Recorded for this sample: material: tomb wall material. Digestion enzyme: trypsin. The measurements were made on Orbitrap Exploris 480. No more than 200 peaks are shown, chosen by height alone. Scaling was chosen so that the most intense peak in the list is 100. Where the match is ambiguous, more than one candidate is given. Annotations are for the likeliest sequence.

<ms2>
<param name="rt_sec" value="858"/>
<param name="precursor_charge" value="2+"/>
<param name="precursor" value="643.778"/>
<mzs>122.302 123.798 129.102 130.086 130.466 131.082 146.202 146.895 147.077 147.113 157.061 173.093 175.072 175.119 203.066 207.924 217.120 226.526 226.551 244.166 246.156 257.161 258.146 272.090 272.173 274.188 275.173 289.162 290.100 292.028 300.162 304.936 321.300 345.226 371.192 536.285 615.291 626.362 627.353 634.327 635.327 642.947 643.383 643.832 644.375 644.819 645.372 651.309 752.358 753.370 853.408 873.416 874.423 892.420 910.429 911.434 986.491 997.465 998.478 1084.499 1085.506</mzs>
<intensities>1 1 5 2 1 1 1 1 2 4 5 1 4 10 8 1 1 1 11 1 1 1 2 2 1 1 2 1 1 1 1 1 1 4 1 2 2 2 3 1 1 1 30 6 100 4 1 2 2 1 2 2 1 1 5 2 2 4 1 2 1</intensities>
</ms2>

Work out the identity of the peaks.
y1 +K 147.113
y2 +Q 275.173
y4 +NF 536.285
y5 +D 651.309
y6 +T 752.358
y7 +T 853.408
y8 +G 910.429
y9 +S 997.465
y10 +S 1084.499
b2 +SD 203.066
b3 +S 290.100
y1-H2O 129.102
y1-NH3 130.086
y2-H2O 257.161
y2-NH3 258.146
y8-H2O 892.420
b3-H2O 272.090
a2 175.072
y8+i 911.434
y10+i 1085.506

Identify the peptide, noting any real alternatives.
{"SDSSGTTDNFQK": 0.99}